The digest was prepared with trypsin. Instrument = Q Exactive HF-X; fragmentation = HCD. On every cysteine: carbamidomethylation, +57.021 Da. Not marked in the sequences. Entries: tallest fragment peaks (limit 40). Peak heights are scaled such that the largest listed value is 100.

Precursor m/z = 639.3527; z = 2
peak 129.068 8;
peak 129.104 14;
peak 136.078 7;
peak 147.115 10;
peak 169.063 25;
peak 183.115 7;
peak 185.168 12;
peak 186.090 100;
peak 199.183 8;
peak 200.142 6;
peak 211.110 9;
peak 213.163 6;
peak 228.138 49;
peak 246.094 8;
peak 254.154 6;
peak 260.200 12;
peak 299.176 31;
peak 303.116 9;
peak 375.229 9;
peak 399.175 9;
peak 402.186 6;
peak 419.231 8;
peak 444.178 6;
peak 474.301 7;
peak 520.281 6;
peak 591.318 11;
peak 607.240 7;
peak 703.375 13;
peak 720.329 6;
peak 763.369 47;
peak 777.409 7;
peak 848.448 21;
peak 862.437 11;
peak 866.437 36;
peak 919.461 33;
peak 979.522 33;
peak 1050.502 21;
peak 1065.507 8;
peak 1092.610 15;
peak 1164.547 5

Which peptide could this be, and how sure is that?
GQILYNDVDIK (prob. 99%)

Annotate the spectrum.
y1 (147.12), y2 (260.20), y3 (375.23), y4 (474.30), y6 (703.38), y7 (866.44), y8 (979.52), y9 (1092.61), b2 (186.09), b3 (299.18), y1-H2O (129.10), b2-NH3 (169.06), NDVD internal (444.18), Y immonium (136.08)

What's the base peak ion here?
m/z 186.090 is assigned as b2, that is, the first 2 residues (GQ), charge 1+.

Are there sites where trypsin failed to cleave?
None.

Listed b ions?
b2 and b3.